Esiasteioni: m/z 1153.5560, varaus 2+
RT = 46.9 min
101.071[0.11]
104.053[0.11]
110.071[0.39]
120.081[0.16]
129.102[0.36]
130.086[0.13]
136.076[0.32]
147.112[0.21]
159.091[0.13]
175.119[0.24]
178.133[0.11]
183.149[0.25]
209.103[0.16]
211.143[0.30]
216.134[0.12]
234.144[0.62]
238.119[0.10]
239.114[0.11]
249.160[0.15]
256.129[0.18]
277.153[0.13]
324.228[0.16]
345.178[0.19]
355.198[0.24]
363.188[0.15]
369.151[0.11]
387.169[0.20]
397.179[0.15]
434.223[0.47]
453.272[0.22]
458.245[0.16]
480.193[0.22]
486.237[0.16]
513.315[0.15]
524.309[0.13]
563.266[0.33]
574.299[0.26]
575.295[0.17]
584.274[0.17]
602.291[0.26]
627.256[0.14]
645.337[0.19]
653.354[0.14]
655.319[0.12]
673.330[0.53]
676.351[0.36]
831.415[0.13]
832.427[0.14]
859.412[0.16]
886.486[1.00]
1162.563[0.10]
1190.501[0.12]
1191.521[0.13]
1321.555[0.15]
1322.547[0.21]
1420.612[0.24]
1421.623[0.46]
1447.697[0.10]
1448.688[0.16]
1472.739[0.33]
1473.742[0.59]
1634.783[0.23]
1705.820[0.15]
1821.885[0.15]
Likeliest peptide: LYSTHAWTDDMVPILEAESK, probability 99%
PTMs: none
Formula: C103H156N24O34S
Calculated monoisotopic mass: 2305.0936 Da
Mass error: +1.6 ppm
Measured neutral mass: 2305.097 Da
Residues whose order the peaks leave open: L1-Y2, S3-H5, T8-D10, P13-I14
Peaks accounted for: 104.053 [M immonium] | 110.071 [H immonium] | 129.102 [y1-H2O] | 130.086 [y1-NH3] | 136.076 [Y immonium] | 147.112 [y1] | 159.091 [W immonium] | 183.149 [internal PI-CO] | 209.103 [internal HA] | 211.143 [internal PI] | 216.134 [y2-H2O] | 234.144 [y2] | 239.114 [internal TH] | 249.160 [a2] | 277.153 [b2] | 324.228 [internal PIL] | 345.178 [y3-H2O] | 363.188 [y3] | 397.179 [internal STHA] | 434.223 [y4] | 453.272 [internal PILE] | 524.309 [internal PILEA] | 563.266 [y5] | 574.299 [a5] | 602.291 [b5] | 645.337 [a6] | 653.354 [internal PILEAE] | 655.319 [b6-H2O] | 673.330 [b6] | 676.351 [y6] | 831.415 [a7] | 859.412 [b7] | 886.486 [y8] | 1190.501 [b10] | 1321.555 [b11] | 1322.547 [b11 M+1] | 1420.612 [b12] | 1447.697 [y13] | 1448.688 [y13 M+1]

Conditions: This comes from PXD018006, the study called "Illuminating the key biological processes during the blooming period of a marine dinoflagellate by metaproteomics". Sampled organism(s): Prorocentrum donghaiense. Experimental condition: material: cells (field phytoplankton); setting: coastal sea, dinoflagellate bloom area; extract: tryptic peptides, high-pH reversed-phase fraction. Proteolysis: trypsin. The instrument in this experiment was Q Exactive HF; ions were fragmented by HCD.